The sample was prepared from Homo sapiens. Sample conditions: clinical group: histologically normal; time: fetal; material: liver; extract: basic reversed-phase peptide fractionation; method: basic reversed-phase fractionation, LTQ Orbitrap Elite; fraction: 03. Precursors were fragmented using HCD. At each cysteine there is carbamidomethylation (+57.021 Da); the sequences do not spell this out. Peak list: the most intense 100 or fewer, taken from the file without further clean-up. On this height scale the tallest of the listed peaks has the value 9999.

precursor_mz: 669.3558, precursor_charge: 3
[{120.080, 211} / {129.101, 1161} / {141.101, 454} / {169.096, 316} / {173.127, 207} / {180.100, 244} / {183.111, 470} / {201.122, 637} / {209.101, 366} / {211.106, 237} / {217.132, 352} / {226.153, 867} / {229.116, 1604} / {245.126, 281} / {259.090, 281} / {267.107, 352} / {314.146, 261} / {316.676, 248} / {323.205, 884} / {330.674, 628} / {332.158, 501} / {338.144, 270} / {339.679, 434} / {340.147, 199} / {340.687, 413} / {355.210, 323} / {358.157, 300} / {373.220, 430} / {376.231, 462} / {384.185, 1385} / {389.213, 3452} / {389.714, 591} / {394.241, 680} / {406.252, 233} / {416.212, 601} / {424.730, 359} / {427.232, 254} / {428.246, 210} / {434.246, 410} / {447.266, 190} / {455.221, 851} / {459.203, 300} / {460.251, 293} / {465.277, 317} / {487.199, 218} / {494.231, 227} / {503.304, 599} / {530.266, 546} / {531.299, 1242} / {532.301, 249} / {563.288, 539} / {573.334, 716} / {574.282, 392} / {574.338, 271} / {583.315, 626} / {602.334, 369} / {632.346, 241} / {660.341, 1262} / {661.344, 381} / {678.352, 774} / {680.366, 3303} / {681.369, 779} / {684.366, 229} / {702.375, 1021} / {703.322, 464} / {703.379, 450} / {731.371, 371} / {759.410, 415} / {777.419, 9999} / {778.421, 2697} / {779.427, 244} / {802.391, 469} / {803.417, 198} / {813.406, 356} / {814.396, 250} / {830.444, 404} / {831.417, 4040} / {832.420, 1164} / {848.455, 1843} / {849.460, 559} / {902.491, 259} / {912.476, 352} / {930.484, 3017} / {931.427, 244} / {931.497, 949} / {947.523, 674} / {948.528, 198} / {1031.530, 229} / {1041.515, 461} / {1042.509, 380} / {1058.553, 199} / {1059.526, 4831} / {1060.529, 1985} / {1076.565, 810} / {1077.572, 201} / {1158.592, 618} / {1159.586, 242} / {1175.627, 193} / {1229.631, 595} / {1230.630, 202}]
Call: KPFSIEEVEVAPPKAHEV
Match confidence: very high
Calculated monoisotopic mass: 2005.0520 Da | Precursor mass error: -3.2 ppm | Matched intensity: 88% | Cleavages seen: 14 of 17 | Observed mass: 2005.046 Da
Explained peaks:
y7	777.419
b9	1059.526
b7	831.417
y7^2+	389.213
y6	680.366
b8	930.484
y7 isotope	778.421
b9 isotope	1060.529
y8	848.455
y2-H2O	229.116
y3	384.185
PPKAHE internal	660.341
PPKAH internal	531.299
b7 isotope	832.420
b6	702.375
PPK internal	323.205
b2	226.153
y4	455.221
y10	1076.565
y6 isotope	681.369
b5	573.334
APPK internal	394.241
y9	947.523
SI internal	201.122
y5	583.315
b10	1158.592
b7^2+	416.212
b11	1229.631
y7^2+ isotope	389.714
y8 isotope	849.460
b9^2+	530.266
PKAHE internal	563.288
PFS internal	332.158
SI-H2O internal	183.111
PFSIEE internal	703.322
b9-H2O	1041.515
AP-CO internal	141.101
b6 isotope	703.379
b3	373.220
y7-H2O	759.410
y6^2+	340.687
PKAH internal	434.246
y8-H2O	830.444
PFSIE internal	574.282
PPKAHE internal isotope	661.344
AH internal	209.101
y8^2+	424.730
b7-H2O	813.406
HE internal	267.107
PF-CO internal	217.132
b8-H2O	912.476
b3-H2O	355.210
AP internal	169.096
EEV internal	358.157
SIEE internal	459.203
b4	460.251
EE internal	259.090
PF internal	245.126
b5 isotope	574.338
AHE internal	338.144
PFS-H2O internal	314.146
a8	902.491
b7-NH3	814.396
PPKAH internal isotope	532.301
y7 2nd isotope	779.427
b10 isotope	1159.586
a9	1031.530
b6-H2O	684.366
EEVE internal	487.199
Imm-F	120.080
SI-CO internal	173.127
b11 isotope	1230.630
y10 isotope	1077.572
EEV-H2O internal	340.147
y10-H2O	1058.553
b15-NH3^2+	803.417
y9 isotope	948.528
y11	1175.627